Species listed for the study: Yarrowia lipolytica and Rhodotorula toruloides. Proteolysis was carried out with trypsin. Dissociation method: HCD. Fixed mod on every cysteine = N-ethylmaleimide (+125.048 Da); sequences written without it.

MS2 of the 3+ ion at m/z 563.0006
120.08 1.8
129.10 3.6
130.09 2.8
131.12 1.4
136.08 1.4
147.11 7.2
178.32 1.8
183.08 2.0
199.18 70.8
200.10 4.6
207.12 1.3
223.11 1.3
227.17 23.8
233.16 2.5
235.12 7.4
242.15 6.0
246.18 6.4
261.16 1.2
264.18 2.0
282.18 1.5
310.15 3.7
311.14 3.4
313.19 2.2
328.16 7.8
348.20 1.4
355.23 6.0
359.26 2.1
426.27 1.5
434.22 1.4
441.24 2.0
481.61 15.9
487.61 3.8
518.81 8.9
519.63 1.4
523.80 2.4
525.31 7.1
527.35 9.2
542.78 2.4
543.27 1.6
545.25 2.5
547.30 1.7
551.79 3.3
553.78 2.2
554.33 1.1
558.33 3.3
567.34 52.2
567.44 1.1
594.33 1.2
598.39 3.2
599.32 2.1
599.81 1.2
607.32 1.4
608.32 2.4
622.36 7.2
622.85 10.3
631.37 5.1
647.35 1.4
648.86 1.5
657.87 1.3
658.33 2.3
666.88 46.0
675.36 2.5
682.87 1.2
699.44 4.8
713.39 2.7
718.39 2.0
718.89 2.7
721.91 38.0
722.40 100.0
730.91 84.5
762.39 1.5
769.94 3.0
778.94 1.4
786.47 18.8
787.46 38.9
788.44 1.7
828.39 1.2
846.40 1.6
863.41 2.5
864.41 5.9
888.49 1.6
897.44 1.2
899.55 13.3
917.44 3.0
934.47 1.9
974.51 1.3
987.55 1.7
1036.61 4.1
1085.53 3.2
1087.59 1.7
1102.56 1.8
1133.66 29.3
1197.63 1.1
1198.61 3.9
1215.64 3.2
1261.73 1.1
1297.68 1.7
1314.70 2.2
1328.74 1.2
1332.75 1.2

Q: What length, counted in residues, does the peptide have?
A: A total of 16 residues.

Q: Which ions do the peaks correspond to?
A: y1 (147.11); y2 (246.18); y3 (359.26); y5 (527.35); y5^2+ (264.18); y6 (598.39); y7 (699.44); y8 (786.47); y9 (899.55); y10 (1036.61); y10^2+ (518.81); y11 (1133.66); y11^2+ (567.34); y12 (1261.73); y12^2+ (631.37); y13 (1332.75); y13^2+ (666.88); y14^2+ (730.91); y14^3+ (487.61); y15^2+ (787.46); y15^3+ (525.31); b2 (227.17); b3 (355.23); b4 (426.27); b5 (554.33); b7 (788.44); b13 (1328.74); y1-H2O (129.10); y1-NH3 (130.09); y11-H2O^2+ (558.33); y12-H2O^2+ (622.36); y12-NH3^2+ (622.85); y14-H2O^2+ (721.91); y14-NH3^2+ (722.40); y15-NH3^2+ (778.94); a2 (199.18); internal QA (200.10); internal PH-CO (207.12); internal PH (235.12); internal LQ (242.15); internal PAL (282.18); internal LQA (313.19); internal QAQ (328.16); internal PHL (348.20); internal AQPH (434.22); internal LQAQ (441.24); internal PHLSTA (607.32)

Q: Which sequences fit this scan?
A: LLQAQPHLSTAPALVK
Est. probability: 0.99